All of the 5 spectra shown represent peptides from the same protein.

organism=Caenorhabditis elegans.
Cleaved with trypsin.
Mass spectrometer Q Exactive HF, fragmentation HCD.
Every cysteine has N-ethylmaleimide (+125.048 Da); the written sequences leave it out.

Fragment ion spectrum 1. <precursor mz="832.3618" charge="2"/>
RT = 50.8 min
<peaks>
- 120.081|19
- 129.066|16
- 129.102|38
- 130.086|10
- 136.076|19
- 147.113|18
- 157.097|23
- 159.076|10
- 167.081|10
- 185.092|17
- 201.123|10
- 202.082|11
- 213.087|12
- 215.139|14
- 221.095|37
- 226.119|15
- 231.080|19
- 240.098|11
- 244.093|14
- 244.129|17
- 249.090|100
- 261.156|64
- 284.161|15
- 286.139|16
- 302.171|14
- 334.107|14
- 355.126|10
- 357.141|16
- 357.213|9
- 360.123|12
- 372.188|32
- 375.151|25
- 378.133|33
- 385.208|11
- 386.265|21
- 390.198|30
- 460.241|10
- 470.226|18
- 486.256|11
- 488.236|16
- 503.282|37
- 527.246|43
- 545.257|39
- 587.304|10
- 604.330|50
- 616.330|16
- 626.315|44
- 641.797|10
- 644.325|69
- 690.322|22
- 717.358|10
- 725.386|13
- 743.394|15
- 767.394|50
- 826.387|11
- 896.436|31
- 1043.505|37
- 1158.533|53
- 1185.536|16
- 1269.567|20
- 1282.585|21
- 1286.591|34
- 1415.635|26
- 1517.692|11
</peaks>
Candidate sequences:
1. M(+15.99)TEQDFEYTLENK | very high
Annotation:
<peaks>
- 120.081|19 = imm(F)
- 129.066|16 = unknown
- 129.102|38 = y(1)-H2O
- 130.086|10 = y(1)-NH3
- 136.076|19 = imm(Y)
- 147.113|18 = y(1)
- 157.097|23 = unknown
- 159.076|10 = unknown
- 167.081|10 = unknown
- 185.092|17 = b(2)-CH4SO
- 201.123|10 = unknown
- 202.082|11 = unknown
- 213.087|12 = unknown
- 215.139|14 = internal TL
- 221.095|37 = a(2)
- 226.119|15 = unknown
- 231.080|19 = b(2)-H2O
- 240.098|11 = unknown
- 244.093|14 = internal QD
- 244.129|17 = y(2)-NH3
- 249.090|100 = b(2)
- 261.156|64 = y(2)
- 284.161|15 = unknown
- 286.139|16 = unknown
- 302.171|14 = unknown
- 334.107|14 = unknown
- 355.126|10 = unknown
- 357.141|16 = unknown
- 357.213|9 = unknown
- 360.123|12 = b(3)-H2O
- 372.188|32 = y(3)-H2O
- 375.151|25 = unknown
- 378.133|33 = b(3)
- 385.208|11 = unknown
- 386.265|21 = unknown
- 390.198|30 = y(3)
- 460.241|10 = unknown
- 470.226|18 = unknown
- 486.256|11 = y(4)-NH3
- 488.236|16 = unknown
- 503.282|37 = y(4)
- 527.246|43 = unknown
- 545.257|39 = unknown
- 587.304|10 = y(5)-NH3
- 604.330|50 = y(5)
- 616.330|16 = unknown
- 626.315|44 = unknown
- 641.797|10 = unknown
- 644.325|69 = unknown
- 690.322|22 = unknown
- 717.358|10 = unknown
- 725.386|13 = unknown
- 743.394|15 = unknown
- 767.394|50 = y(6)
- 826.387|11 = unknown
- 896.436|31 = y(7)
- 1043.505|37 = y(8)
- 1158.533|53 = y(9)
- 1185.536|16 = unknown
- 1269.567|20 = y(10)-NH3
- 1282.585|21 = unknown
- 1286.591|34 = y(10)
- 1415.635|26 = y(11)
- 1517.692|11 = unknown
</peaks>

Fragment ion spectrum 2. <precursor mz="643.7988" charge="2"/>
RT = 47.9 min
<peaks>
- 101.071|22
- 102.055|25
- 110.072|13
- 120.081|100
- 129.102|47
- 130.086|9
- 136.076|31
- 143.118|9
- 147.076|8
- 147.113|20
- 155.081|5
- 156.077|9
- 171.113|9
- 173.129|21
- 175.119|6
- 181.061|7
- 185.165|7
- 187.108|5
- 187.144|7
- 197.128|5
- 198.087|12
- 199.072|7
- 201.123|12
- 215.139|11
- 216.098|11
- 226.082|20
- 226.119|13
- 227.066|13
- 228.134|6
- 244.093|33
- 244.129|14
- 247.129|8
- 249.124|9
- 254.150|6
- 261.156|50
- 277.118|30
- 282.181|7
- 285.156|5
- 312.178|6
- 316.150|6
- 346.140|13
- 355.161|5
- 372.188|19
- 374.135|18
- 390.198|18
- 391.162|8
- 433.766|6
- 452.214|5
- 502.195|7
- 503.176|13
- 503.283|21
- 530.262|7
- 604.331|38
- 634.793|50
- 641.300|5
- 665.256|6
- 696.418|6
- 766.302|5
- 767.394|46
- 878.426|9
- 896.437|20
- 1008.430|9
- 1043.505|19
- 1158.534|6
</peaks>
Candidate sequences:
1. QDFEYTLENK | very high
Annotation:
<peaks>
- 101.071|22 = a(1)
- 102.055|25 = imm(E)
- 110.072|13 = unknown
- 120.081|100 = imm(F)
- 129.102|47 = y(1)-H2O
- 130.086|9 = y(1)-NH3
- 136.076|31 = imm(Y)
- 143.118|9 = unknown
- 147.076|8 = unknown
- 147.113|20 = y(1)
- 155.081|5 = unknown
- 156.077|9 = unknown
- 171.113|9 = unknown
- 173.129|21 = unknown
- 175.119|6 = unknown
- 181.061|7 = unknown
- 185.165|7 = unknown
- 187.108|5 = unknown
- 187.144|7 = internal TL-CO
- 197.128|5 = internal TL-H2O
- 198.087|12 = unknown
- 199.072|7 = unknown
- 201.123|12 = unknown
- 215.139|11 = internal TL
- 216.098|11 = a(2)
- 226.082|20 = b(2)-H2O
- 226.119|13 = unknown
- 227.066|13 = b(2)-NH3
- 228.134|6 = unknown
- 244.093|33 = b(2)
- 244.129|14 = y(2)-NH3
- 247.129|8 = unknown
- 249.124|9 = internal FE-CO
- 254.150|6 = unknown
- 261.156|50 = y(2)
- 277.118|30 = internal FE
- 282.181|7 = unknown
- 285.156|5 = unknown
- 312.178|6 = unknown
- 316.150|6 = unknown
- 346.140|13 = unknown
- 355.161|5 = unknown
- 372.188|19 = y(3)-H2O
- 374.135|18 = b(3)-NH3
- 390.198|18 = y(3)
- 391.162|8 = b(3)
- 433.766|6 = unknown
- 452.214|5 = unknown
- 502.195|7 = b(4)-H2O
- 503.176|13 = b(4)-NH3
- 503.283|21 = y(4)
- 530.262|7 = unknown
- 604.331|38 = y(5)
- 634.793|50 = p-H2O 2+
- 641.300|5 = unknown
- 665.256|6 = b(5)-H2O
- 696.418|6 = unknown
- 766.302|5 = b(6)-H2O
- 767.394|46 = y(6)
- 878.426|9 = y(7)-H2O
- 896.437|20 = y(7)
- 1008.430|9 = b(8)-H2O
- 1043.505|19 = y(8)
- 1158.534|6 = y(9)
</peaks>

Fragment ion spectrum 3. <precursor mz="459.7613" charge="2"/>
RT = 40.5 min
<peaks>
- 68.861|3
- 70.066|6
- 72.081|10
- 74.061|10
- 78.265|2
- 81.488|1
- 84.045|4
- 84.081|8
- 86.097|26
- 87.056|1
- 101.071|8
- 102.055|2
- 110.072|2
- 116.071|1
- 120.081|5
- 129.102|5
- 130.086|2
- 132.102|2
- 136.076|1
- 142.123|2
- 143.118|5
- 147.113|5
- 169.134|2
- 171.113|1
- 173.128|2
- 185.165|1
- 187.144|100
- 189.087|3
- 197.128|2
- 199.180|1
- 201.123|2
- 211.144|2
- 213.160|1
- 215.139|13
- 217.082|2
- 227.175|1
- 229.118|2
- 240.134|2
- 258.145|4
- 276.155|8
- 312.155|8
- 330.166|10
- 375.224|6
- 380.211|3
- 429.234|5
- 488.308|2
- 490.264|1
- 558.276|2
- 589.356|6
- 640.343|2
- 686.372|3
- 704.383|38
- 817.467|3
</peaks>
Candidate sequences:
1. TIDTLVEK | very high
Annotation:
<peaks>
- 68.861|3 = unknown
- 70.066|6 = unknown
- 72.081|10 = imm(V)
- 74.061|10 = a(1)
- 78.265|2 = unknown
- 81.488|1 = unknown
- 84.045|4 = imm(E-H2O)
- 84.081|8 = imm(K-NH3)
- 86.097|26 = imm(L/I)
- 87.056|1 = unknown
- 101.071|8 = unknown
- 102.055|2 = imm(E)
- 110.072|2 = unknown
- 116.071|1 = unknown
- 120.081|5 = unknown
- 129.102|5 = y(1)-H2O
- 130.086|2 = y(1)-NH3
- 132.102|2 = unknown
- 136.076|1 = unknown
- 142.123|2 = unknown
- 143.118|5 = unknown
- 147.113|5 = y(1)
- 169.134|2 = unknown
- 171.113|1 = unknown
- 173.128|2 = unknown
- 185.165|1 = internal LV-CO
- 187.144|100 = a(2)
- 189.087|3 = internal DT-CO
- 197.128|2 = b(2)-H2O
- 199.180|1 = unknown
- 201.123|2 = internal ID-CO
- 211.144|2 = unknown
- 213.160|1 = internal LV
- 215.139|13 = b(2)
- 217.082|2 = internal DT
- 227.175|1 = unknown
- 229.118|2 = internal ID
- 240.134|2 = unknown
- 258.145|4 = y(2)-H2O
- 276.155|8 = y(2)
- 312.155|8 = b(3)-H2O
- 330.166|10 = b(3)
- 375.224|6 = y(3)
- 380.211|3 = unknown
- 429.234|5 = internal DTLV
- 488.308|2 = y(4)
- 490.264|1 = unknown
- 558.276|2 = unknown
- 589.356|6 = y(5)
- 640.343|2 = unknown
- 686.372|3 = y(6)-H2O
- 704.383|38 = y(6)
- 817.467|3 = y(7)
</peaks>

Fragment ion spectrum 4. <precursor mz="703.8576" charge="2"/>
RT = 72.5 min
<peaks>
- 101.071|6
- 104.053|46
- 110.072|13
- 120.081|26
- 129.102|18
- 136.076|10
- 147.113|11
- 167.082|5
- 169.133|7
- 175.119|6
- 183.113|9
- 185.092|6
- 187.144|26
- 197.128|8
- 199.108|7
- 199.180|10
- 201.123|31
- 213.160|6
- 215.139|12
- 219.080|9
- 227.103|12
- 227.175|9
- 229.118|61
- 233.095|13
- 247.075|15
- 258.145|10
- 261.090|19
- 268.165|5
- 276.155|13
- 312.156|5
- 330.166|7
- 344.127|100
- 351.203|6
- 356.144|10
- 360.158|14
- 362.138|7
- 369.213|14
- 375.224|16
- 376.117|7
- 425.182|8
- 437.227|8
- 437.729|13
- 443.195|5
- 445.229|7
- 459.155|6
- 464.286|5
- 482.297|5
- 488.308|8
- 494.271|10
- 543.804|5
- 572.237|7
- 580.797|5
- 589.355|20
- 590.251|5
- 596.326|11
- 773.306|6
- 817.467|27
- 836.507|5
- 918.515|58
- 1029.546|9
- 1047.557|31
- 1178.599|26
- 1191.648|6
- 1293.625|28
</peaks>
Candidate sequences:
1. IDMETIDTLVEK | very high
Annotation:
<peaks>
- 101.071|6 = unknown
- 104.053|46 = imm(M)
- 110.072|13 = unknown
- 120.081|26 = unknown
- 129.102|18 = y(1)-H2O
- 136.076|10 = unknown
- 147.113|11 = y(1)
- 167.082|5 = unknown
- 169.133|7 = unknown
- 175.119|6 = unknown
- 183.113|9 = unknown
- 185.092|6 = unknown
- 187.144|26 = internal TI-CO
- 197.128|8 = internal TI-H2O
- 199.108|7 = unknown
- 199.180|10 = unknown
- 201.123|31 = a(2)
- 213.160|6 = internal LV
- 215.139|12 = internal TI
- 219.080|9 = internal DM-CO
- 227.103|12 = unknown
- 227.175|9 = unknown
- 229.118|61 = b(2)
- 233.095|13 = internal ME-CO
- 247.075|15 = internal DM
- 258.145|10 = y(2)-H2O
- 261.090|19 = internal ME
- 268.165|5 = unknown
- 276.155|13 = y(2)
- 312.156|5 = internal TID-H2O
- 330.166|7 = internal TID
- 344.127|100 = internal MET-H2O
- 351.203|6 = unknown
- 356.144|10 = unknown
- 360.158|14 = b(3)
- 362.138|7 = internal MET
- 369.213|14 = unknown
- 375.224|16 = y(3)
- 376.117|7 = internal DME
- 425.182|8 = unknown
- 437.227|8 = unknown
- 437.729|13 = unknown
- 443.195|5 = unknown
- 445.229|7 = unknown
- 459.155|6 = unknown
- 464.286|5 = unknown
- 482.297|5 = unknown
- 488.308|8 = y(4)
- 494.271|10 = unknown
- 543.804|5 = unknown
- 572.237|7 = b(5)-H2O
- 580.797|5 = y(10)-H2O 2+
- 589.355|20 = y(5)
- 590.251|5 = b(5)
- 596.326|11 = unknown
- 773.306|6 = unknown
- 817.467|27 = y(7)
- 836.507|5 = unknown
- 918.515|58 = y(8)
- 1029.546|9 = y(9)-H2O
- 1047.557|31 = y(9)
- 1178.599|26 = y(10)
- 1191.648|6 = unknown
- 1293.625|28 = y(11)
</peaks>

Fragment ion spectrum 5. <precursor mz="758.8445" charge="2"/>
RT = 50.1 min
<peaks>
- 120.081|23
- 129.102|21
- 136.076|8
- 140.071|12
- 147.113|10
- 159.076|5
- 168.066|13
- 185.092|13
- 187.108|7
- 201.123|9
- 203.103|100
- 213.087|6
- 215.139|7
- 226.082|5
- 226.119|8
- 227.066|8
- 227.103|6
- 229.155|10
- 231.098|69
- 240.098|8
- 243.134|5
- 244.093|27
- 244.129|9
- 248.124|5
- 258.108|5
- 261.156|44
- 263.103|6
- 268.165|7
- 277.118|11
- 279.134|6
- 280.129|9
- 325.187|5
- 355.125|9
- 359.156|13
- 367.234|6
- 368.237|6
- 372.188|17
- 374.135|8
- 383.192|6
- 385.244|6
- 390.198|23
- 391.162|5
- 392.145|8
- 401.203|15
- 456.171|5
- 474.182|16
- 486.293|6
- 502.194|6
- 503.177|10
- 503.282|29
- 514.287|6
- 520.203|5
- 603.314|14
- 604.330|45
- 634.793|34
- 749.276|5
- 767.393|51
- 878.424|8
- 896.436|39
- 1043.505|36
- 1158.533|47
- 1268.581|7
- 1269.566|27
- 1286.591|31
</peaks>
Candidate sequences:
1. TEQDFEYTLENK | very high
Annotation:
<peaks>
- 120.081|23 = imm(F)
- 129.102|21 = y(1)-H2O
- 136.076|8 = imm(Y)
- 140.071|12 = unknown
- 147.113|10 = y(1)
- 159.076|5 = unknown
- 168.066|13 = unknown
- 185.092|13 = unknown
- 187.108|7 = unknown
- 201.123|9 = unknown
- 203.103|100 = a(2)
- 213.087|6 = b(2)-H2O
- 215.139|7 = internal TL
- 226.082|5 = unknown
- 226.119|8 = unknown
- 227.066|8 = unknown
- 227.103|6 = unknown
- 229.155|10 = unknown
- 231.098|69 = b(2)
- 240.098|8 = internal EQ-H2O
- 243.134|5 = internal LE
- 244.093|27 = internal QD
- 244.129|9 = y(2)-NH3
- 248.124|5 = unknown
- 258.108|5 = internal EQ
- 261.156|44 = y(2)
- 263.103|6 = internal DF
- 268.165|7 = unknown
- 277.118|11 = internal FE
- 279.134|6 = unknown
- 280.129|9 = unknown
- 325.187|5 = unknown
- 355.125|9 = unknown
- 359.156|13 = b(3)
- 367.234|6 = unknown
- 368.237|6 = unknown
- 372.188|17 = y(3)-H2O
- 374.135|8 = internal DFE-H2O
- 383.192|6 = unknown
- 385.244|6 = unknown
- 390.198|23 = y(3)
- 391.162|5 = internal QDF
- 392.145|8 = internal DFE
- 401.203|15 = unknown
- 456.171|5 = b(4)-H2O
- 474.182|16 = b(4)
- 486.293|6 = unknown
- 502.194|6 = unknown
- 503.177|10 = unknown
- 503.282|29 = y(4)
- 514.287|6 = unknown
- 520.203|5 = internal EQDF
- 603.314|14 = unknown
- 604.330|45 = y(5)
- 634.793|34 = y(10)-H2O 2+
- 749.276|5 = unknown
- 767.393|51 = y(6)
- 878.424|8 = y(7)-H2O
- 896.436|39 = y(7)
- 1043.505|36 = y(8)
- 1158.533|47 = y(9)
- 1268.581|7 = y(10)-H2O
- 1269.566|27 = y(10)-NH3
- 1286.591|31 = y(10)
</peaks>

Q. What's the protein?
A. Vitellogenin-5 (vit-5, P06125).